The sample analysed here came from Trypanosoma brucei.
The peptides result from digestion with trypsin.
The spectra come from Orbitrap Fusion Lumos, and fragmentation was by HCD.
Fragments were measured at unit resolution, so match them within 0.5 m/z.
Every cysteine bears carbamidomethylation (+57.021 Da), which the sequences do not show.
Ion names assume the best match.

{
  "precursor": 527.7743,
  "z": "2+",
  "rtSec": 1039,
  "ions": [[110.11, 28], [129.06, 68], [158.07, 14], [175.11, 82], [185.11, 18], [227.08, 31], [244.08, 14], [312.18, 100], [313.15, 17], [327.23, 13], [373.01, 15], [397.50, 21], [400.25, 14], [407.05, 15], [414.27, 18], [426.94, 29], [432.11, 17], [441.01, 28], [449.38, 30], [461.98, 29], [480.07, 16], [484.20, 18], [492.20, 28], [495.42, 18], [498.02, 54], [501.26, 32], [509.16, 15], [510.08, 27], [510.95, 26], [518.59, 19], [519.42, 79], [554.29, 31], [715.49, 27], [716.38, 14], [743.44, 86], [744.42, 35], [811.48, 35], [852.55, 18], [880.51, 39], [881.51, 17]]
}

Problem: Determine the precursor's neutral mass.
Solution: 1053.534 Da, i.e. (m/z − 1.00728) × 2.

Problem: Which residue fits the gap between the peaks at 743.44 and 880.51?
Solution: Subtraction gives 137.07, which matches the residue mass of histidine (H) (137.06).

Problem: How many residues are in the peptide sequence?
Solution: 8 residues long.

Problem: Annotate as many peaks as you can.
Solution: [(175.11, "y1"), (312.18, "y2"), (554.29, "y4"), (811.48, "y6"), (244.08, "b2"), (501.26, "b4"), (743.44, "b6"), (880.51, "b7"), (158.07, "y1-17"), (227.08, "b2-17"), (484.20, "b4-17 or y7^2+"), (518.59, "parent-18^2+"), (110.11, "imm H"), (744.42, "b6 iso1"), (881.51, "b7 iso1")]

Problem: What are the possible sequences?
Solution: SRQELEHR - high, 99%

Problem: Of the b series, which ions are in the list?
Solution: b2, b4, b6 and b7.